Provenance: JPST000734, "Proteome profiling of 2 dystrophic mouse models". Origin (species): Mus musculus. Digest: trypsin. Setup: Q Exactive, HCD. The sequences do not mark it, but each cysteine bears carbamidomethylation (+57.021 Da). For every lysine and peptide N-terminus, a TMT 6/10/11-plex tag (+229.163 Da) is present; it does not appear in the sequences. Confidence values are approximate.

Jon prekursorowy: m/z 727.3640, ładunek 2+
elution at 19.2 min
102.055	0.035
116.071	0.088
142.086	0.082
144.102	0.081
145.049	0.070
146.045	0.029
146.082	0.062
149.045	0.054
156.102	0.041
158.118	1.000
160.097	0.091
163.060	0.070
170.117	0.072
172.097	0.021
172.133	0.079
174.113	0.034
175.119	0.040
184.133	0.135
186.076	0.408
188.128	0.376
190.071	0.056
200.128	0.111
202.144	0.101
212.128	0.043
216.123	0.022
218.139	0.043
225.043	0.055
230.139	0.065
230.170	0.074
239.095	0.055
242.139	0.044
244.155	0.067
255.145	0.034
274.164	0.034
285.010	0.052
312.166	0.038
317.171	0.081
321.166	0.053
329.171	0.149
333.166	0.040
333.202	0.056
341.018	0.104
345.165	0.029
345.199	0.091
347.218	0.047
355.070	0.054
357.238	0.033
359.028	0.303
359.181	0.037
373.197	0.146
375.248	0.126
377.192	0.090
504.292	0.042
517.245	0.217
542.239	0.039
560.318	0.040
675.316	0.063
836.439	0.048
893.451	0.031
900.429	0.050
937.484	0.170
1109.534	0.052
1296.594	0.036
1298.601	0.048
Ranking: {"DGDTGPAGPQGPR": "probable"}
Modifications: only the fixed ones; Molecular formula: C57[13C]4H97N18[15N]O22; Calculated monoisotopic mass: 1452.7160 Da; Backbone bonds with an ion: 6 of 12; Source protein: Collagen, type XXII, alpha 1 (Col22a1, E9Q7P1); Residues: 1295-1307; Protein's organism: Mus musculus; Precursor neutral mass: 1452.713 Da
Interpreted peaks:
102.055	0.035 = none
116.071	0.088 = none
142.086	0.082 = none
144.102	0.081 = none
145.049	0.070 = none
146.045	0.029 = none
146.082	0.062 = none
149.045	0.054 = none
156.102	0.041 = none
158.118	1.000 = none
160.097	0.091 = none
163.060	0.070 = none
170.117	0.072 = none
172.097	0.021 = none
172.133	0.079 = none
174.113	0.034 = none
175.119	0.040 = y1
184.133	0.135 = none
186.076	0.408 = none
188.128	0.376 = none
190.071	0.056 = none
200.128	0.111 = none
202.144	0.101 = none
212.128	0.043 = none
216.123	0.022 = none
218.139	0.043 = none
225.043	0.055 = none
230.139	0.065 = none
230.170	0.074 = intact tag
239.095	0.055 = none
242.139	0.044 = none
244.155	0.067 = none
255.145	0.034 = y2-NH3
274.164	0.034 = none
285.010	0.052 = none
312.166	0.038 = y3-NH3
317.171	0.081 = none
321.166	0.053 = none
329.171	0.149 = none
333.166	0.040 = none
333.202	0.056 = none
341.018	0.104 = none
345.165	0.029 = none
345.199	0.091 = b1
347.218	0.047 = none
355.070	0.054 = none
357.238	0.033 = none
359.028	0.303 = none
359.181	0.037 = none
373.197	0.146 = none
375.248	0.126 = none
377.192	0.090 = none
504.292	0.042 = none
517.245	0.217 = b3
542.239	0.039 = none
560.318	0.040 = none
675.316	0.063 = b5
836.439	0.048 = y9
893.451	0.031 = none
900.429	0.050 = b8
937.484	0.170 = y10
1109.534	0.052 = y12
1296.594	0.036 = none
1298.601	0.048 = none